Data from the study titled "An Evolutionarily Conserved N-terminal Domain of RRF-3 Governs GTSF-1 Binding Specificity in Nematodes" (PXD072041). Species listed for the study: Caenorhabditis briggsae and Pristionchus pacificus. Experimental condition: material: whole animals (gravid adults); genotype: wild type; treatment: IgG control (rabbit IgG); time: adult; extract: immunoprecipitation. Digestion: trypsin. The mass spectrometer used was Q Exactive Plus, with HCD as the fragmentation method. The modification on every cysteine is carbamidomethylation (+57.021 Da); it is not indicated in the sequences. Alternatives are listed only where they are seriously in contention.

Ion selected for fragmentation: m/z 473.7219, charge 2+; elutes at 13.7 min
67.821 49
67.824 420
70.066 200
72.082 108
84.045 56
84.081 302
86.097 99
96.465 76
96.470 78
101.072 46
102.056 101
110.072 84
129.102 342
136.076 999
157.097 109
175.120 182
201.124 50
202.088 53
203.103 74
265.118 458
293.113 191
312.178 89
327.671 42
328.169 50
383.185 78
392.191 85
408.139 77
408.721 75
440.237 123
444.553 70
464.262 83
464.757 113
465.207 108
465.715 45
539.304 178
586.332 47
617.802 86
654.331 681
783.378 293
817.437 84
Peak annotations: 175.120 [y1] | 312.178 [y2] | 440.237 [y3] | 539.304 [y4] | 654.331 [y5] | 327.671 [y5++] | 783.378 [y6] | 392.191 [y6++] | 293.113 [b2] | 408.139 [b3] | 383.185 [y6-H2O++] | 265.118 [a2] | 465.207 [parent-NH3++] | 72.082 [imm(V)] | 84.045 [imm(E-H2O)] | 101.072 [imm(Q)] | 102.056 [imm(E)] | 110.072 [imm(H)] | 136.076 [imm(Y)]
Likeliest peptide: YEDVQHR
P(correct): 99%
Mods: none | Bonds covered: 6 of 6 | Protein match: Uncharacterized protein (WBGene00305167, A0A8R1ZCF7) | Protein's organism: Pristionchus pacificus | Precursor neutral mass: 945.429 Da | Order not shown by the fragments: none